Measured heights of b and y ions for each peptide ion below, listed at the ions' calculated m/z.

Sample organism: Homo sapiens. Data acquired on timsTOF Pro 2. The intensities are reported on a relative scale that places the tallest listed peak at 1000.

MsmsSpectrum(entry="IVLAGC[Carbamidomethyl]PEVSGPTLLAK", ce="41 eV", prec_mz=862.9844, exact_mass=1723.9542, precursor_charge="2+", ms2=[
    (326.244,1000,"b(3)"),
    (331.234,432,"y(3)"),
    (614.333,762,"b(6)"),
    (711.386,789,"b(7)"),
    (786.472,643,"y(8)"),
    (840.428,427,"b(8)"),
    (939.497,470,"b(9)"),
    (1014.583,465,"y(10)"),
    (1111.636,497,"y(11)")
])

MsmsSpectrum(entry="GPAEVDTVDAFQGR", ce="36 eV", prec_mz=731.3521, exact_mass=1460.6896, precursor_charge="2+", ms2=[
    (355.161,915,"b(4)"),
    (360.199,1000,"y(3)"),
    (454.230,576,"b(5)"),
    (569.257,764,"b(6)"),
    (578.305,473,"y(5)"),
    (670.304,624,"b(7)"),
    (693.331,648,"y(6)"),
    (792.400,709,"y(7)"),
    (893.448,751,"y(8)"),
    (955.437,509,"b(10)"),
    (1008.474,630,"y(9)"),
    (1102.505,788,"b(11)"),
    (1107.543,927,"y(10)")
])

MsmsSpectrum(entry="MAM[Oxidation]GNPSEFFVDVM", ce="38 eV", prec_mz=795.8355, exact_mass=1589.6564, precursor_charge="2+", ms2=[
    (249.127,565,"y(2)"),
    (364.154,431,"y(3)"),
    (463.222,396,"y(4)"),
    (521.185,529,"b(5)"),
    (610.291,804,"y(5)"),
    (618.237,616,"b(6)"),
    (705.269,329,"b(7)"),
    (834.312,698,"b(8)"),
    (981.380,1000,"b(9)"),
    (1070.486,369,"y(9)"),
    (1128.449,325,"b(10)"),
    (1227.517,392,"b(11)"),
    (1342.544,521,"b(12)")
])

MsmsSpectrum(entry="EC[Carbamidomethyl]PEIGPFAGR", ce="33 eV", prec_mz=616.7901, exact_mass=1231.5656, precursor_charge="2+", ms2=[
    (290.081,761,"b(2)"),
    (547.299,1000,"y(5)"),
    (604.320,957,"y(6)"),
    (629.260,722,"b(5)"),
    (686.281,310,"b(6)"),
    (717.404,702,"y(7)"),
    (846.447,561,"y(8)"),
    (943.500,917,"y(9)")
])

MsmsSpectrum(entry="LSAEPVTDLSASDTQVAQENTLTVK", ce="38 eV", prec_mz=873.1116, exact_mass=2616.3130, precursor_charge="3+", ms2=[
    (675.404,1000,"y(6)"),
    (767.391,299,"y(14)(2+)"),
    (804.446,537,"y(7)"),
    (813.399,762,"b(8)"),
    (932.505,348,"y(8)"),
    (1003.542,909,"y(9)"),
    (1102.610,530,"y(10)"),
    (1387.659,201,"b(14)")
])

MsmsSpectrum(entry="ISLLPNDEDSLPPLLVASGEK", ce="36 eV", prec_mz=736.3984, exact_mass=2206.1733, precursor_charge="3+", ms2=[
    (314.207,352,"b(3)"),
    (333.177,180,"y(3)"),
    (420.209,215,"y(4)"),
    (427.292,191,"b(4)"),
    (457.271,189,"y(9)(2+)"),
    (491.246,113,"y(5)"),
    (505.798,1000,"y(10)(2+)"),
    (562.340,127,"y(11)(2+)"),
    (590.314,243,"y(6)"),
    (638.387,193,"b(6)"),
    (703.398,158,"y(7)"),
    (753.414,123,"b(7)"),
    (816.483,116,"y(8)"),
    (882.457,135,"b(8)"),
    (913.535,184,"y(9)"),
    (997.484,166,"b(9)"),
    (1010.588,319,"y(10)"),
    (1084.516,230,"b(10)"),
    (1197.600,203,"b(11)"),
    (1325.731,93,"y(13)")
])

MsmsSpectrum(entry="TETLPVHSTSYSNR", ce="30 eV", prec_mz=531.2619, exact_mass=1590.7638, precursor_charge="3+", ms2=[
    (231.098,575,"b(2)"),
    (289.162,465,"y(2)"),
    (332.145,378,"b(3)"),
    (376.194,712,"y(3)"),
    (476.218,421,"y(8)(2+)"),
    (525.752,1000,"y(9)(2+)"),
    (539.257,385,"y(4)"),
    (574.278,642,"y(10)(2+)"),
    (626.289,284,"y(5)"),
    (630.820,528,"y(11)(2+)"),
    (652.312,582,"b(12)(2+)"),
    (681.344,662,"y(12)(2+)"),
    (727.337,545,"y(6)"),
    (745.865,545,"y(13)(2+)"),
    (814.369,465,"y(7)"),
    (951.428,184,"y(8)"),
    (1050.496,33,"y(9)"),
    (1147.549,33,"y(10)")
])

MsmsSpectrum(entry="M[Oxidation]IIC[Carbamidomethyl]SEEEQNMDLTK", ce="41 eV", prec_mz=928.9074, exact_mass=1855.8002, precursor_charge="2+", ms2=[
    (261.127,1000,"b(2)"),
    (361.245,883,"y(3)"),
    (374.211,665,"b(3)"),
    (476.271,872,"y(4)"),
    (534.241,654,"b(4)"),
    (621.273,61,"b(5)"),
    (721.355,425,"y(6)"),
    (750.316,648,"b(6)"),
    (849.413,598,"y(7)"),
    (978.456,134,"y(8)"),
    (1008.401,475,"b(8)"),
    (1323.573,346,"y(11)"),
    (1483.604,715,"y(12)"),
    (1496.570,469,"b(12)"),
    (1596.688,665,"y(13)")
])

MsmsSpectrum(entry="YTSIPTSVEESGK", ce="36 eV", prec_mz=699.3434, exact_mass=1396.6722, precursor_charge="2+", ms2=[
    (265.118,190,"b(2)"),
    (291.166,297,"y(3)"),
    (420.209,171,"y(4)"),
    (465.234,173,"b(4)"),
    (549.251,276,"y(5)"),
    (562.287,225,"b(5)"),
    (648.320,330,"y(6)"),
    (735.352,187,"y(7)"),
    (836.400,323,"y(8)"),
    (933.452,1000,"y(9)"),
    (1046.536,272,"y(10)"),
    (1133.568,204,"y(11)"),
    (1234.616,382,"y(12)")
])

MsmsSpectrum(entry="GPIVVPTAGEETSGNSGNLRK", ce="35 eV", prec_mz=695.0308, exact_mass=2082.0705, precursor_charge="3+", ms2=[
    (268.166,306,"b(3)"),
    (294.185,54,"y(5)(2+)"),
    (367.234,463,"b(4)"),
    (466.302,286,"b(5)"),
    (517.273,278,"y(10)(2+)"),
    (530.341,109,"y(4)"),
    (581.794,174,"y(11)(2+)"),
    (587.362,225,"y(5)"),
    (674.826,230,"y(13)(2+)"),
    (735.440,152,"b(8)"),
    (760.869,306,"y(15)(2+)"),
    (788.437,134,"y(7)"),
    (809.395,1000,"y(16)(2+)"),
    (845.459,172,"y(8)"),
    (858.929,349,"y(17)(2+)"),
    (908.463,247,"y(18)(2+)"),
    (932.491,186,"y(9)"),
    (1033.538,326,"y(10)"),
    (1162.581,191,"y(11)"),
    (1291.624,182,"y(12)"),
    (1348.645,255,"y(13)"),
    (1617.783,75,"y(16)")
])

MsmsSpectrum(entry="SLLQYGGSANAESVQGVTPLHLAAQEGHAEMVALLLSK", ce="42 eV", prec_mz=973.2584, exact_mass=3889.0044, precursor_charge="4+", ms2=[
    (314.207,610,"b(3)"),
    (442.266,701,"b(4)"),
    (605.329,744,"b(5)"),
    (606.344,738,"y(11)(2+)"),
    (634.855,634,"y(12)(2+)"),
    (662.351,671,"b(6)"),
    (874.543,616,"y(8)"),
    (959.514,390,"y(18)(2+)"),
    (1064.583,689,"y(20)(2+)"),
    (1115.107,1000,"y(21)(2+)")
])

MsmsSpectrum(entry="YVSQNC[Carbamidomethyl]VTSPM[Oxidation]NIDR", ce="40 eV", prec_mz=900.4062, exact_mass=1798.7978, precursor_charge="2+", ms2=[
    (403.230,523,"y(3)"),
    (478.230,1000,"b(4)"),
    (664.308,505,"y(5)"),
    (761.361,627,"y(6)"),
    (848.393,311,"y(7)"),
    (851.372,826,"b(7)"),
    (949.441,472,"y(8)"),
    (952.419,396,"b(8)"),
    (1039.451,528,"b(9)"),
    (1208.540,382,"y(10)"),
    (1322.583,146,"y(11)"),
    (1537.673,387,"y(13)")
])

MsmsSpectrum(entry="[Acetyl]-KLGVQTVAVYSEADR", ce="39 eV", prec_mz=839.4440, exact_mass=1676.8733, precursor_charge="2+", ms2=[
    (341.218,769,"b(3)"),
    (568.345,530,"b(5)"),
    (669.393,376,"b(6)"),
    (740.321,389,"y(6)"),
    (839.389,1000,"y(7)"),
    (839.499,987,"b(8)"),
    (910.427,214,"y(8)"),
    (938.567,286,"b(9)"),
    (1009.495,380,"y(9)"),
    (1110.543,214,"y(10)")
])

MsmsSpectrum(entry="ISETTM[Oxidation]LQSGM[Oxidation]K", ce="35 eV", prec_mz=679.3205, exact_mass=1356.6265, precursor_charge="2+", ms2=[
    (431.214,465,"b(4)"),
    (438.202,482,"y(4)"),
    (566.260,562,"y(5)"),
    (679.297,482,"b(6)"),
    (679.344,628,"y(6)"),
    (826.380,606,"y(7)"),
    (927.427,199,"y(8)"),
    (1028.475,1000,"y(9)"),
    (1244.550,243,"y(11)")
])